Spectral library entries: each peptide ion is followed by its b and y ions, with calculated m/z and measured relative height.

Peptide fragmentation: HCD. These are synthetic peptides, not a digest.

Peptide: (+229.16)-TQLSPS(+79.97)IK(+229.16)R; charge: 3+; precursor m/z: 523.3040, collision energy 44
[175.119,999] [y1+] [266.692,50] [y2++] [323.234,80] [y3++] [331.218,300] [b1+] [455.260,40] [y5++]
[459.276,929] [b2+] [572.361,420] [b3+] [659.393,380] [b4+]

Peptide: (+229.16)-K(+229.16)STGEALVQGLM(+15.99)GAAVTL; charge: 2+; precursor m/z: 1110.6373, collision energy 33
[233.150,100] [y2+] [332.218,10] [y3+] [531.314,10] [y6+] [587.428,130] [b1+] [674.460,30] [b2+]
[678.349,20] [y7+] [686.914,490] [b9++] [715.424,999] [b10++] [771.966,749] [b11++] [775.508,50] [b3+]
[832.529,30] [b4+] [845.484,480] [b12++] [873.995,569] [b13++] [909.513,679] [b14++] [945.032,549] [b15++]
[961.572,130] [b5+] [976.513,10] [y10+] [994.566,140] [b16++] [1032.609,180] [b6+] [1045.090,40] [b17++]
[1145.693,350] [b7+] [1244.761,420] [b8+] [1372.820,210] [b9+] [1429.842,90] [b10+] [1542.926,90] [b11+]
[1689.961,10] [b12+]

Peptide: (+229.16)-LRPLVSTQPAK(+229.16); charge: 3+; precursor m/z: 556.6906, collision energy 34
[250.181,10] [b2++] [272.686,260] [y3++] [355.250,20] [b4++] [376.276,180] [y1+] [387.240,30] [y5++]
[404.784,40] [b5++] [447.313,180] [y2+] [448.300,70] [b6++] [498.824,110] [b7++] [544.366,999] [y3+]
[562.853,599] [b8++] [611.379,20] [b9++] [646.898,30] [b10++] [672.424,40] [y4+] [773.472,20] [y5+]
[808.561,20] [b5+] [860.504,30] [y6+] [895.593,20] [b6+] [996.640,50] [b7+] [1124.699,80] [b8+]

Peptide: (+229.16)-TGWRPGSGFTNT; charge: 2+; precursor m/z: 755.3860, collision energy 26
[120.066,20] [y1+] [234.108,110] [y2+] [331.218,160] [b1+] [335.156,40] [y3+] [388.239,60] [b2+]
[486.267,70] [b7++] [514.777,40] [b8++] [574.319,140] [b3+] [588.312,110] [b9++] [638.835,290] [b10++]
[695.857,999] [b11++] [730.420,380] [b4+] [780.352,539] [y8+] [936.453,80] [y9+] [1175.616,90] [b9+]
[1179.554,290] [y11+] [1276.664,90] [b10+]